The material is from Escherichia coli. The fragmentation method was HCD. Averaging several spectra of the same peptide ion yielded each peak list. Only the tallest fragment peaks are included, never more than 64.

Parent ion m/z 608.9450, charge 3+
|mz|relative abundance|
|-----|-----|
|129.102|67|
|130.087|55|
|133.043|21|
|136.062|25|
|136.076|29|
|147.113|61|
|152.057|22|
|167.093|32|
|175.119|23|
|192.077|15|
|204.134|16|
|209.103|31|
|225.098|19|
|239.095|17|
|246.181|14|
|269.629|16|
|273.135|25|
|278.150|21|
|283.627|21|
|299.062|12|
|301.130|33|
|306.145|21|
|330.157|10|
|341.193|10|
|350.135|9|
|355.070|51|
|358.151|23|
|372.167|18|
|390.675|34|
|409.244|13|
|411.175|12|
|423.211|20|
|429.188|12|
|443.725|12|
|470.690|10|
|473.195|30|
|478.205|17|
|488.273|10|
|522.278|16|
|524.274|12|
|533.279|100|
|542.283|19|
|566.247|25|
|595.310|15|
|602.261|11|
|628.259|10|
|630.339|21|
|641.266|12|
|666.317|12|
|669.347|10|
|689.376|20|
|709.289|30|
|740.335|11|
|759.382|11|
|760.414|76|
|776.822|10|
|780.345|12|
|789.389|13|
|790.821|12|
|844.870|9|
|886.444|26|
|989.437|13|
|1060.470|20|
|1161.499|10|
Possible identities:
#1 REHVFC[+57.0215]AC[+57.0215]VMHGHGK, 99%
Mods: carbamidomethylation on C6 and carbamidomethylation on C8
Formula: C76H117N27O20S3
Explained intensity: 20%
From protein: Ribosome rescue factor SmrB (smrB, P0A8B2)
Protein positions: 121-135
Assigned peaks: {"129.10": "y1-H2O", "130.09": "y1-NH3", "133.04": "immonium C(cam)", "147.11": "y1", "204.13": "y2", "341.19": "y3", "423.21": "b3", "522.28": "b4", "666.32": "y6", "669.35": "b5"}